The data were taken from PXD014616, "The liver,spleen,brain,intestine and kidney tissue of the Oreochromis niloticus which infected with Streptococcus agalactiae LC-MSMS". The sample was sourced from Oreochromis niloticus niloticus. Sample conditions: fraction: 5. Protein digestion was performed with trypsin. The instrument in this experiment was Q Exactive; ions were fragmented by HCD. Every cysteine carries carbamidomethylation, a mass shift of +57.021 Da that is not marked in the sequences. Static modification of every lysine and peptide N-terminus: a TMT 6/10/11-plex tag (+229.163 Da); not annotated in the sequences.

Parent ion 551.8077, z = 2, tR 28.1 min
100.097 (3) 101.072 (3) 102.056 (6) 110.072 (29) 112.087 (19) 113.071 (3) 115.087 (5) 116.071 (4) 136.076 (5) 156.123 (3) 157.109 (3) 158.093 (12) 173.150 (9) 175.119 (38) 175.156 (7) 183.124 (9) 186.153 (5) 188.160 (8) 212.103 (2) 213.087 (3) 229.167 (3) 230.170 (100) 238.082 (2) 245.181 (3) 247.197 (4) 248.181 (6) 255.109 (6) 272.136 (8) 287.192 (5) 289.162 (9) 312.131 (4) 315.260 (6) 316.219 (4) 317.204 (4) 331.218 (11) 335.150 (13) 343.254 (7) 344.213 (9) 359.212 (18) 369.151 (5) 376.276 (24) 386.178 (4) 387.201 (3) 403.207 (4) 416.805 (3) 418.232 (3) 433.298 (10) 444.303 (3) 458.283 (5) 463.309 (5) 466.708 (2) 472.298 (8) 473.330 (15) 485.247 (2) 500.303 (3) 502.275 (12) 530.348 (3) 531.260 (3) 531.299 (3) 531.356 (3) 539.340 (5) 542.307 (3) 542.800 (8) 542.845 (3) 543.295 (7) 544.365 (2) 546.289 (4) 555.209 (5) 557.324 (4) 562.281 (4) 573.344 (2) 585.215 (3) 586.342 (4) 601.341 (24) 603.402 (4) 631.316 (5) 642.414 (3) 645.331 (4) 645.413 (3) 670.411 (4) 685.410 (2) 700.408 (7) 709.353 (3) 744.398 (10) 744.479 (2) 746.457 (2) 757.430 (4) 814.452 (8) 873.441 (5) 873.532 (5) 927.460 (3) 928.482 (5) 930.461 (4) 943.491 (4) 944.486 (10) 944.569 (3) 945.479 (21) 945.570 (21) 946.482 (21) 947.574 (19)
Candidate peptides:
1. EIEVGGNR: 0.99
Elemental formula: C43[13C]4H80N13[15N]O16
Calculated mass: 1101.5981 Da
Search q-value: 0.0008
Source protein: 40S ribosomal protein S7 (RPS7, A0A669D4S2)
Location: 50-57
Species: Oreochromis niloticus
Order not shown by the fragments: none
Ion assignments: 102.056: imm(E) | 112.087: imm(R-NH3) | 157.109: y1-H2O | 158.093: y1-NH3 | 175.119: y1 | 230.170: whole tag | 272.136: y2-NH3 | 289.162: y2 | 331.218: a1 | 359.212: b1 | 386.178: y4-NH3 | 403.207: y4 | 444.303: a2 | 472.298: b2 | 485.247: y5-NH3 | 502.275: y5 | 542.800: precursor-H2O(2+) | 543.295: precursor-NH3(2+) | 573.344: a3 | 601.341: b3 | 631.316: y6 | 700.408: b4 | 744.398: y7 | 757.430: b5 | 814.452: b6